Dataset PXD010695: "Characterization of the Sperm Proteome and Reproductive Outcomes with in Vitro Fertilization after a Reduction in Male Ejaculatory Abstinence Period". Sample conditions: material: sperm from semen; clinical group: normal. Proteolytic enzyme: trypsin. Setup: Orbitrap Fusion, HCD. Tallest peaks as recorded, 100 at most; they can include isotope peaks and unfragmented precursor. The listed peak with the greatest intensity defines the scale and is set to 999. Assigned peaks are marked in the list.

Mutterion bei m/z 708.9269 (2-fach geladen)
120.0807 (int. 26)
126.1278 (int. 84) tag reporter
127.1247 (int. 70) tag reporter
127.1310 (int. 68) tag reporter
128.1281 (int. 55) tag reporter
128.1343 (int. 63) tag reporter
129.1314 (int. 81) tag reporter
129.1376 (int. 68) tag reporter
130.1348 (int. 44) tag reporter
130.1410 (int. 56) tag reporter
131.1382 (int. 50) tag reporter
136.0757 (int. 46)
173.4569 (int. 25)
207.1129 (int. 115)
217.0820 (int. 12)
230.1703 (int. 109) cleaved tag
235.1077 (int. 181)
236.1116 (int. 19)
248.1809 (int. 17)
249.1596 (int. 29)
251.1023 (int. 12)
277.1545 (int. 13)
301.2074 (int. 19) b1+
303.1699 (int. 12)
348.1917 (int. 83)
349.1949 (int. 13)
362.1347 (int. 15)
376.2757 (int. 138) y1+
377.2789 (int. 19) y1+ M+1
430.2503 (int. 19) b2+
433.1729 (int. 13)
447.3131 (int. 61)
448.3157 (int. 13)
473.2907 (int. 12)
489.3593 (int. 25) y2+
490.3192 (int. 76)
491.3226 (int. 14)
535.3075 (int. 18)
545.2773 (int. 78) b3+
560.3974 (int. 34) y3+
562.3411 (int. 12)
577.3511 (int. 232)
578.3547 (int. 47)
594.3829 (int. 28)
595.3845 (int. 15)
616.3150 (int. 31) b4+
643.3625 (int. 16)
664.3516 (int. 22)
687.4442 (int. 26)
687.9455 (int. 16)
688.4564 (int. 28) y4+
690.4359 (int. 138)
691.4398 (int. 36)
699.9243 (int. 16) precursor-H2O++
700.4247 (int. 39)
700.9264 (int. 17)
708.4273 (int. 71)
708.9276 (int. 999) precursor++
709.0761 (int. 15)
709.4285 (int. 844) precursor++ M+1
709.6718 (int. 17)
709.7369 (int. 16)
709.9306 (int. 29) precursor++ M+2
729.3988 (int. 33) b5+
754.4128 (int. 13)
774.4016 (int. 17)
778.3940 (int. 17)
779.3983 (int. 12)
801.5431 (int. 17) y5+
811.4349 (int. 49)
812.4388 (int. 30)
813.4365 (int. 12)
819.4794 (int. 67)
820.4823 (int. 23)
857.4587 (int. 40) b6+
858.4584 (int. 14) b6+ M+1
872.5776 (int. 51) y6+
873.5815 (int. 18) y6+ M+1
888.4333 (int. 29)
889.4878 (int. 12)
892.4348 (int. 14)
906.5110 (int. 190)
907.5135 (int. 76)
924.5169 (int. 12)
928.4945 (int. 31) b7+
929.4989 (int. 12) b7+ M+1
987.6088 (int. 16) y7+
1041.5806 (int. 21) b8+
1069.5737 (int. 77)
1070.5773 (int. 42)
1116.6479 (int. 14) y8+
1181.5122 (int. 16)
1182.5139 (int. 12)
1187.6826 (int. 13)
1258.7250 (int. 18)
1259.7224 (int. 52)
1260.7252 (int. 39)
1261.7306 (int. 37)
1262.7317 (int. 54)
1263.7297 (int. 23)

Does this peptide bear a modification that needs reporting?
Yes, namely a TMT 6/10/11-plex tag on the N-terminus and a TMT 6/10/11-plex tag on K9.

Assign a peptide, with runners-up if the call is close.
[TMT6plex]-AEDALQALK[TMT6plex] (prob. 99%)

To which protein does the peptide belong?
Spermatogenesis-associated protein 31E1 (SPATA31E1, Q6ZUB1), residues 1029 to 1037.